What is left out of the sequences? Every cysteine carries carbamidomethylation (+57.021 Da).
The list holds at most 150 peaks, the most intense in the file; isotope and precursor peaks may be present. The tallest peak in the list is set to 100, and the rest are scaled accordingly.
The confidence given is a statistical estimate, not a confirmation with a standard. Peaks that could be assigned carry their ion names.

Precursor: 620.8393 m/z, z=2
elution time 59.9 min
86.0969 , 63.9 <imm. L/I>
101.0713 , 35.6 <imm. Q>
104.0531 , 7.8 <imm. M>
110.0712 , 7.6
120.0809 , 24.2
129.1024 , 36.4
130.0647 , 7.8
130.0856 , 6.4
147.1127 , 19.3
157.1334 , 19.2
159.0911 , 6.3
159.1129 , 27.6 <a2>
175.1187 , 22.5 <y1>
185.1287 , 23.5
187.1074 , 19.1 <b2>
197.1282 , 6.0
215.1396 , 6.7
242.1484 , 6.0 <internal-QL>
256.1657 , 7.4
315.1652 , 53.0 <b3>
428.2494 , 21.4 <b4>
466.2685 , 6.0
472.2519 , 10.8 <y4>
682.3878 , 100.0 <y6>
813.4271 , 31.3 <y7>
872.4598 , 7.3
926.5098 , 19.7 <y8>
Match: SVQLMPLPAER
Match probability: 99%
Elemental formula: C54H93N15O16S; Theoretical neutral mass: 1239.6645 Da; Explained intensity: 69%; Cleavages seen: 6 of 10; Order not fixed by the main ion series: S1-V2, P6-L7, P8-E10

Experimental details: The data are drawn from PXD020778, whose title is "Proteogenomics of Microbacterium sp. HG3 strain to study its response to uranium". Material from Microbacterium sp. was analysed. Experimental condition: strain: HG3. Digested with trypsin. Spectra were acquired on Q Exactive HF.